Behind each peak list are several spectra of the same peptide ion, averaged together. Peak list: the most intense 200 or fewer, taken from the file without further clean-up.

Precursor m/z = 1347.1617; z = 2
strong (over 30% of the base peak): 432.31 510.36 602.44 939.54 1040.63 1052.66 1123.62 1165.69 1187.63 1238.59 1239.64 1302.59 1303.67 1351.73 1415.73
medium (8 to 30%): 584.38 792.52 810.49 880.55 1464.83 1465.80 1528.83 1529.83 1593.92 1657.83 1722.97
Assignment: ILPEGIGEVQEIIDM(ox)C(cam)DYAVGLSR [probable, 90%]
PTMs: oxidation on M15 and carbamidomethylation on C16 | Intensity explained: 61% | Bond coverage: 10 of 23
Assigned peaks: 432.31 y4; 1302.59 y11; 1415.73 y12; 1187.63 y10; 1040.63 y9; 602.44 y6; 1165.69 b11; 1303.67 y11 M+1; 510.36 b5; 1528.83 y13; 880.55 y8; 1529.83 y13 M+1; 1657.83 y14; 584.38 y6-H2O; 792.52 b8-NH3

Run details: Sample: Zea mays. Fragmentation by HCD. Fragments were measured at unit resolution, so match them within 0.5 m/z.